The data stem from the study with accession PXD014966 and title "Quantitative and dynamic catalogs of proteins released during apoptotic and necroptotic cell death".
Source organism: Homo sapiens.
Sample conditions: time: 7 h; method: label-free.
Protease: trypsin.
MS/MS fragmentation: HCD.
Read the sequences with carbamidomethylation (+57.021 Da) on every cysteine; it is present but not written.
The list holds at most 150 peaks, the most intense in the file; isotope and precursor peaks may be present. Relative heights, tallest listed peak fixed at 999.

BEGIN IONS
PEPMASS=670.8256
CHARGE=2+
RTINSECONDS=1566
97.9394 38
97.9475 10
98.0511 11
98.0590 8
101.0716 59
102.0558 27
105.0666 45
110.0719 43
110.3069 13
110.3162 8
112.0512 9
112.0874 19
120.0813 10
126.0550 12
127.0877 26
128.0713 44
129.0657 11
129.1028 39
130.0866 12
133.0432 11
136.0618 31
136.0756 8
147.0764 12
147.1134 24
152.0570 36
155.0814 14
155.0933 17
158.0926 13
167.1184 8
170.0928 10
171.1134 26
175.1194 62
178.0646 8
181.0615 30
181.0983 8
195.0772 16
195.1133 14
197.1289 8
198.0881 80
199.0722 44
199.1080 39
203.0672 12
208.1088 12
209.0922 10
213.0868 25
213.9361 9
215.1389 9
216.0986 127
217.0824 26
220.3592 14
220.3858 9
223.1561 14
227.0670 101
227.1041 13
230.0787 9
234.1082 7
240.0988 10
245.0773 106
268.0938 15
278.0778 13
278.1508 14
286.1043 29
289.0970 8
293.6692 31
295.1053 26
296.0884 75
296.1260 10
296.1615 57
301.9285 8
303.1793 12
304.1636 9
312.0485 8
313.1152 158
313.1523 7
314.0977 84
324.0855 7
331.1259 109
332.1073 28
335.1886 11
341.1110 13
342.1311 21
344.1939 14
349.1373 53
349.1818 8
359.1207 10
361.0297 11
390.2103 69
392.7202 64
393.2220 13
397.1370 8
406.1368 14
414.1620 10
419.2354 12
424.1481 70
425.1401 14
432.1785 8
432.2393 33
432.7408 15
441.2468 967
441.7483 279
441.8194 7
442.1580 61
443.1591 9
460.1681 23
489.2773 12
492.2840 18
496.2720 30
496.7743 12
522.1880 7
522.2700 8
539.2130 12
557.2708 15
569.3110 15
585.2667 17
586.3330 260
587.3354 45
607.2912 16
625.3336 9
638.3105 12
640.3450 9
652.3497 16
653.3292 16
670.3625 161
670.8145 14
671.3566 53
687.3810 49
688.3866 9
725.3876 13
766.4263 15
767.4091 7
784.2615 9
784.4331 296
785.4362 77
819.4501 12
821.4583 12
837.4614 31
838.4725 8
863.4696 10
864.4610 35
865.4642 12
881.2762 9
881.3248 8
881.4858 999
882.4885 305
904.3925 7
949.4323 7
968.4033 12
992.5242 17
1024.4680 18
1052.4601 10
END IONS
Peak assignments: 175.12: y1 +R, 303.18: y2 +Q, 390.21: y3 +S, 489.28: y4 +V, 586.33: y5 +P, 687.38: y6 +T, 344.19: y6^2, 784.43: y7 +P, 392.72: y7^2, 881.49: y8 +P, 441.25: y8^2, 245.08: b2 +ED, 332.11: b3 +S, 460.17: b4 +Q, 158.09: y1-NH3, 569.31: y5-NH3, 335.19: y6-H2O^2, 766.43: y7-H2O, 767.41: y7-NH3, 863.47: y8-H2O, 864.46: y8-NH3, 432.24: y8-H2O^2, 992.52: y9-NH3, 496.27: y9-H2O^2, 227.07: b2-H2O, 314.10: b3-H2O, 442.16: b4-H2O, 539.21: b5-H2O, 102.06: a1, 217.08: a2, 167.12: internal PP-CO, 171.11: internal PT-CO, 181.10: internal PT-H2O, 195.11: internal PP, 197.13: internal PV, 198.09: internal SQ-H2O, 199.11: internal PT, 203.07: internal DS, 216.10: internal SQ, 278.15: internal PPT-H2O, 296.16: internal PPT, 313.12: internal DSQ-H2O, 313.15: internal SQP, 331.13: internal DSQ, 492.28: internal PPTPV, 101.07: imm Q, 112.09: imm R-NH3, 393.22: y7^2 isotope, 432.74: y8-H2O^2 isotope, 441.75: y8^2 isotope, 443.16: b4-H2O isotope, 496.77: y9-H2O^2 isotope, 587.34: y5 isotope, 688.39: y6 isotope, 785.44: y7 isotope, 865.46: y8-NH3 isotope, 882.49: y8 isotope
Top candidate: EDSQPPTPVSQR
Reliability: 0.99
Not ruled out: none close
Modified residues: none; Chemical formula: C55H89N17O22; Theoretical neutral mass: 1339.6368 Da; Matched intensity: 74%; Cleavages seen: 10 of 11; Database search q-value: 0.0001; From protein: Zinc finger protein ubi-d4 (DPF2, Q92785); Taxon: Homo sapiens; Order not fixed by the main ion series: E1-D2